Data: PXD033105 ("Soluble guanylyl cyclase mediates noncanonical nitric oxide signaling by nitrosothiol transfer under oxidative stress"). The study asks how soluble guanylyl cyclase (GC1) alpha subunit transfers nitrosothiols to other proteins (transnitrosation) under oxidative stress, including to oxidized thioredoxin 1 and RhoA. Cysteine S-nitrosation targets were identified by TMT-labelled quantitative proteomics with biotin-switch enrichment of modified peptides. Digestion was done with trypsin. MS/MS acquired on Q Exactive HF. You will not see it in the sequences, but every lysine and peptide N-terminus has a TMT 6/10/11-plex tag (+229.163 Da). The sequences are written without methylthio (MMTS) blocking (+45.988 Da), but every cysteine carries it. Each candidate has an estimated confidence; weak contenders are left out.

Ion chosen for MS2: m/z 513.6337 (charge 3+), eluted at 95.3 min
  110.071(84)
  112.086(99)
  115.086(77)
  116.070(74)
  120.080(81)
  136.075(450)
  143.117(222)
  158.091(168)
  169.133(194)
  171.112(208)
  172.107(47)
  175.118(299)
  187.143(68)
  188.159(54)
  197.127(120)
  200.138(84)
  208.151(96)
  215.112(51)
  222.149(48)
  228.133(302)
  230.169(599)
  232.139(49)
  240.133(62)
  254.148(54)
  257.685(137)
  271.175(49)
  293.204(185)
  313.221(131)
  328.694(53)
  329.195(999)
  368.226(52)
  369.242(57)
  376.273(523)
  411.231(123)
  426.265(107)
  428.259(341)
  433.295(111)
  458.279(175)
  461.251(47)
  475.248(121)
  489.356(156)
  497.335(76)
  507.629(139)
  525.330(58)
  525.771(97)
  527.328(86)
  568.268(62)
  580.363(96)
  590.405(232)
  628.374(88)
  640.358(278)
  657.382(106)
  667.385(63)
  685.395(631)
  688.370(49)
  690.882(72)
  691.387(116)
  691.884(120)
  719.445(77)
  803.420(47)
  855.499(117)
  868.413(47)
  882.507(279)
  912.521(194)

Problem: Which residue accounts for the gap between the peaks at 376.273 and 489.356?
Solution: The two peaks differ by 113.083; this matches leucine or isoleucine (L/I), residue mass 113.084.

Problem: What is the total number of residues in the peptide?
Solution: 9 residues long.

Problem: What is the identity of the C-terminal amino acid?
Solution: Lysine, written K.

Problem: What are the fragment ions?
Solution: 112.086 is immonium R-NH3, 136.075 is immonium Y, 222.149 is b2++, 230.169 is intact tag, 329.195 is b4++, 376.273 is y1, 426.265 is b2-NH3, 475.248 is b6++, 489.356 is y2, 507.629 is precursor-H2O+++, 525.330 is b3-NH3, 525.771 is b7++, 590.405 is y3, 640.358 is b4-NH3, 657.382 is b4, 719.445 is y4, 803.420 is b5-NH3, 882.507 is y5

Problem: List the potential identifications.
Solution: RGVDYETLK, probability 0.99

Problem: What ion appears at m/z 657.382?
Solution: The peak at m/z 657.382 is assigned to b4, which represents the first 4 residues (RGVD), charge 1+.